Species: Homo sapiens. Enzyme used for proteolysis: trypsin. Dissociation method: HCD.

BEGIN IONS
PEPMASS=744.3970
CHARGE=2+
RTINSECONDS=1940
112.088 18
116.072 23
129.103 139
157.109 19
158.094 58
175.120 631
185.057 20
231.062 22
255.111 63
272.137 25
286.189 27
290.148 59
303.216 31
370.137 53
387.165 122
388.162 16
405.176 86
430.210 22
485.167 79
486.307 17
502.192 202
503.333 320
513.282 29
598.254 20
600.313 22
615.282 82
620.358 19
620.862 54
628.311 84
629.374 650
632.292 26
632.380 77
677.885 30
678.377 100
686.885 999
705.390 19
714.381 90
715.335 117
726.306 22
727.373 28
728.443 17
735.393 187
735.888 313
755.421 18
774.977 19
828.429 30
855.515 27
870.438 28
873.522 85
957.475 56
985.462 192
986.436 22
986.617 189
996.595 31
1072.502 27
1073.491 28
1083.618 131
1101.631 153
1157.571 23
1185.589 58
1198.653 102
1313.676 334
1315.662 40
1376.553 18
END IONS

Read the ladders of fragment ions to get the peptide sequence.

The precursor ion at m/z 744.3970 carries charge 2+, so its neutral mass is 1486.779 Da.

y series (read from the C-terminus; start 19.018, water plus a proton):
y1 175.120: +156.102 = R
y2 303.216: +128.096 = K
y4 503.333: +200.117 = a gap consistent with L/I + S, or T + V
y5 632.380: +129.047 = E
y7 873.522: +241.142 = a gap consistent with L/I + Q
y8 986.617: +113.095 = L/I
y9 1101.631: +115.014 = D
Delta mass, final y ion to intact peptide (MH+): 386.16 = an unread stretch

The b series is read from the N-terminus and starts from a proton (1.007):
b2 231.062: +230.055 = possibly D + D
b3 387.165: +156.103 = R
b4 502.192: +115.027 = D
b5 615.282: +113.090 = L/I
b(n) 985.462: +370.180 = an unread stretch
b(n) 1072.502: +87.040 = S
b(n) 1185.589: +113.087 = L/I
b(n) 1313.676: +128.087 = K
Last b -> MH+ - H2O (whole peptide): 156.10 = R

These steps get as far as <230.055>RDL<241.142>ESLKR, leaving the gaps open. L is written for L/I.

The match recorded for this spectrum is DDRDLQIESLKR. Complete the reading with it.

DD accounts for the 230.055 gap (calc. 230.054).
QI accounts for the 241.142 gap (calc. 241.143).
The peptide's calculated mass is 1486.774 Da.

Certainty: near certain
Peak assignments: immonium R-17 at 112.088, y1-18 at 157.109, y1-17 at 158.094, y1 at 175.120, b2 at 231.062, int. DR at 272.137, y2-17 at 286.189, y2 at 303.216, b3-17 at 370.137, b3 at 387.165, b4-17 at 485.167, y4-17 at 486.307, b4 at 502.192, y4 at 503.333, int. RDLQ at 513.282, b5-17 at 598.254, b5 at 615.282, y10-18^2 at 620.358, y10-17^2 at 620.862, y10^2 at 629.374, y5 at 632.380, y11-18^2 at 677.885, y11-17^2 at 678.377, y11^2 at 686.885, b6-17 at 726.306, y6-17 at 728.443, precursor-18^2 at 735.393, precursor-17^2 at 735.888, y7-18 at 855.515, y7 at 873.522, a8 at 957.475, b8 at 985.462, y8 at 986.617, b9 at 1072.502, y9-18 at 1083.618, y9 at 1101.631, b10 at 1185.589, b11 at 1313.676